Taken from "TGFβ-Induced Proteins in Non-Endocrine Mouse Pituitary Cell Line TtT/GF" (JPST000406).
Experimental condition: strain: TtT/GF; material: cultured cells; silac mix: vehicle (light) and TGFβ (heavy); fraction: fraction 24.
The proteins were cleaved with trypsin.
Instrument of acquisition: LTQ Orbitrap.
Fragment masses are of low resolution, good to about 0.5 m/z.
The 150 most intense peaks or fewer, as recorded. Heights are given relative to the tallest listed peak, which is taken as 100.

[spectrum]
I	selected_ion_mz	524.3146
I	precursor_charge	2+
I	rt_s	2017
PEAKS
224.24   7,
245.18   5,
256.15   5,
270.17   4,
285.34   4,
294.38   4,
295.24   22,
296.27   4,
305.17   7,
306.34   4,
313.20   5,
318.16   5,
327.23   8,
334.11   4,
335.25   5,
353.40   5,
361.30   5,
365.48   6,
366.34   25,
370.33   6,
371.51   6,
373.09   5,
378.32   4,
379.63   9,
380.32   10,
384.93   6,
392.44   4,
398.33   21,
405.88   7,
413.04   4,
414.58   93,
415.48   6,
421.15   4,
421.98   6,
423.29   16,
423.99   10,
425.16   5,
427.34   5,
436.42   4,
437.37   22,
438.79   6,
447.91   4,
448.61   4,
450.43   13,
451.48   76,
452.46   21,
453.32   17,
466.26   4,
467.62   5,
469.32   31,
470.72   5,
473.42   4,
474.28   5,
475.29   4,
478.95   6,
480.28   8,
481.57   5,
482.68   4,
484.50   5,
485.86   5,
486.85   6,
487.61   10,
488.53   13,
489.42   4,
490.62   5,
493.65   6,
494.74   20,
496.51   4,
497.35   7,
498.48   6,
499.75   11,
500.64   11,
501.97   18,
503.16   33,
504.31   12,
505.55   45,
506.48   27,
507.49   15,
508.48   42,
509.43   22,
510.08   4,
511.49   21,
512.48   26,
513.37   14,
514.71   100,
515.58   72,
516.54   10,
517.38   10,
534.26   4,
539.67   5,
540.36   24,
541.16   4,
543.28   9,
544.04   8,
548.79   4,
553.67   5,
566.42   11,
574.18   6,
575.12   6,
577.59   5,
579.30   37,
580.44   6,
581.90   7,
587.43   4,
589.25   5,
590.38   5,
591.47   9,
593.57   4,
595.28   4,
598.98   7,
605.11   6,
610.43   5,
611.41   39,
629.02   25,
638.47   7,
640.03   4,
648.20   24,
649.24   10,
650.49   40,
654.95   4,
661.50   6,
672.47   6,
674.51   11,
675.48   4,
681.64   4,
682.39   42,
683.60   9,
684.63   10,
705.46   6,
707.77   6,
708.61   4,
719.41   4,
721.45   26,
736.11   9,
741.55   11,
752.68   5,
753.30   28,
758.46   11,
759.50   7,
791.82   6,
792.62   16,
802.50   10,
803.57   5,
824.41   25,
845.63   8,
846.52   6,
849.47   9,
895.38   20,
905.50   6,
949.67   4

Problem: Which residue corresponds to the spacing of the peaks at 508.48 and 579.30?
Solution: The spacing comes out at 70.82. That corresponds to alanine (A), residue mass 71.04.

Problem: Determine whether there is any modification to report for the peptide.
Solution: Yes; a heavy SILAC label on K13.

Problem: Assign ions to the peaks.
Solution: y2 +AK(+6) 224.24 | y3 +A 295.24 | y4 +A 366.34 | y5 +A 437.37 | y6 +A 508.48 | y7 +A 579.30 | y8 +A 650.49 | y9 +A 721.45 | y10 +A 792.62 | b3 +AAI 256.15 | b4 +A 327.23 | b5 +A 398.33 | b6 +A 469.32 | b7 +A 540.36 | b8 +A 611.41 | b9 +A 682.39 | b11 +AA 824.41 | b5-18 380.32 | a5 370.33 | b7 iso1 541.16 | y7 iso1 580.44

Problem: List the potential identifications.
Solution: AAIAAAAAAAAAK(+6) [0.99]

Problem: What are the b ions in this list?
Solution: b3, b4, b5, b6, b7, b8, b9 and b11.

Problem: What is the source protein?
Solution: Large ribosomal subunit protein eL14 (Rpl14, Q9CR57), residues 148 to 160.

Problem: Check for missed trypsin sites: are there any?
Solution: No missed sites.

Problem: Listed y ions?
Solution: y2, y3, y4, y5, y6, y7, y8, y9 and y10.